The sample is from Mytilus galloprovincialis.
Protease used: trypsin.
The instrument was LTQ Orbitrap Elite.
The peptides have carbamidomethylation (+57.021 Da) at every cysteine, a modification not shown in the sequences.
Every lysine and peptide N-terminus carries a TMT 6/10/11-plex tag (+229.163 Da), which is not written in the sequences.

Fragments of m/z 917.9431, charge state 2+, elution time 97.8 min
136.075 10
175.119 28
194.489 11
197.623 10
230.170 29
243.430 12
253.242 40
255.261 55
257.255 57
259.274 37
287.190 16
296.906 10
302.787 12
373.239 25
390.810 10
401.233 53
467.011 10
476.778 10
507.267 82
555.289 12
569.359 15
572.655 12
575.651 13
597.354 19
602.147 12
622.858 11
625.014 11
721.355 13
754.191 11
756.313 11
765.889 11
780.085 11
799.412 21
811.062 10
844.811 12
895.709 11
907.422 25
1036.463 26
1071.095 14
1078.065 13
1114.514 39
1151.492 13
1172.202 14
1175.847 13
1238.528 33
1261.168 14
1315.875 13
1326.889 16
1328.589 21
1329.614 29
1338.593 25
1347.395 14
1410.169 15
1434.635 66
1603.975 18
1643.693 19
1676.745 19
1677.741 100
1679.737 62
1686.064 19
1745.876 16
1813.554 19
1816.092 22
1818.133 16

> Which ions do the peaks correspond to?
| m/z | ion |
|---|---|
| 175.119 | y1 |
| 230.170 | whole tag |
| 287.190 | b1 |
| 373.239 | a2 |
| 401.233 | b2 |
| 507.267 | y4 |
| 569.359 | a4 |
| 597.354 | b4 |
| 721.355 | y6 |
| 799.412 | b6 |
| 907.422 | y8 |
| 1036.463 | y9 |
| 1114.514 | b9 |
| 1151.492 | y10 |
| 1238.528 | y11 |
| 1434.635 | y13 |

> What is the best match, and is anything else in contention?
GNPVSDEGEVDQGFR (0.99)

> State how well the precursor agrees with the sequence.
Since the calculated m/z is 917.9421, the error works out to +1.1 ppm.

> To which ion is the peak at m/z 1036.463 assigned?
At m/z 1036.463 the ion is y9, which denotes the last 9 residues (EGEVDQGFR), charge 1+.